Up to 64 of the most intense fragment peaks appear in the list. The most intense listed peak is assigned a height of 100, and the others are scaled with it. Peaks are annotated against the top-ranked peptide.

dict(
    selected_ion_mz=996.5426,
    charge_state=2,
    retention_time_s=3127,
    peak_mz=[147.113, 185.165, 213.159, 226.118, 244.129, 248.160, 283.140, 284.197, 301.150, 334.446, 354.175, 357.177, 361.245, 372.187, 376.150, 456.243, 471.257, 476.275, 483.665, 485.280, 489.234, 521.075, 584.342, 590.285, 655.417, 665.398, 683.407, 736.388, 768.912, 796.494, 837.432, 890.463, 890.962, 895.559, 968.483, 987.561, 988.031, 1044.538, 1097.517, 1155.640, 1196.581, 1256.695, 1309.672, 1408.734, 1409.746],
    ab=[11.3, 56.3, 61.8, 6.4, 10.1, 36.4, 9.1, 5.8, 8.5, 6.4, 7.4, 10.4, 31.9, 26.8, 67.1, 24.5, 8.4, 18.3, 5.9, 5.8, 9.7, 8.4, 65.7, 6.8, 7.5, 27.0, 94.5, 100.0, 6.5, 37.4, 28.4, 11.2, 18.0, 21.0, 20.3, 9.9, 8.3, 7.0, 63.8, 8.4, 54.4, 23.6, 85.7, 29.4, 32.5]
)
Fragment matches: 147.11 (y(1) +K); 248.16 (y(2) +T); 361.25 (y(3) +L); 476.28 (y(4) +D); 736.39 (y(6) +PY); 837.43 (y(7) +T); 968.48 (y(8) +M); 1097.52 (y(9) +E); 1196.58 (y(10) +V); 1309.67 (y(11) +L); 1408.73 (y(12) +V); 768.91 (y(13)^2+ +K); 890.46 (y(16)^2+ +AGD); 213.16 (b(2) +VL); 284.20 (b(3) +A); 456.24 (b(5) +GD); 584.34 (b(6) +K); 683.41 (b(7) +V); 796.49 (b(8) +L); 895.56 (b(9) +V); 1155.64 (b(11) +EM); 1256.70 (b(12) +T); 590.29 (y(10)-NH3^2+); 665.40 (b(7)-H2O); 185.17 (a(2)); 655.42 (a(7)); 988.03 (p-NH3^2+); 244.13 (int DK); 301.15 (int GDK); 357.18 (int LAGD); 372.19 (int AGDK); 376.15 (int PYD); 489.23 (int PYDL); 890.96 (y(16)^2+ iso1); 1409.75 (y(12) iso1)
Possible sequences:
1) VLAGDKVLVEMTPYDLTK - 0.99
Modifications: none
Precursor mass error: +2.9 ppm
Backbone bonds with an ion: 14 of 17
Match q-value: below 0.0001
From protein: Translation initiation factor IF-1 (infA, Q9A5V4)
Location: 47-64
Neutral mass: 1991.071 Da

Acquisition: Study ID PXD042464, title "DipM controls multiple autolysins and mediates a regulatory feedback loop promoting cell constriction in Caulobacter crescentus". The sample was obtained from Caulobacter vibrioides. Conditions of this sample: strain: NA1000 derivative; material: cells; extract: anti-FLAG co-immunoprecipitation after formaldehyde crosslinking. Enzymatic digestion was performed using trypsin. Mass spectrometer: Q Exactive Plus. Fragmentation method: HCD.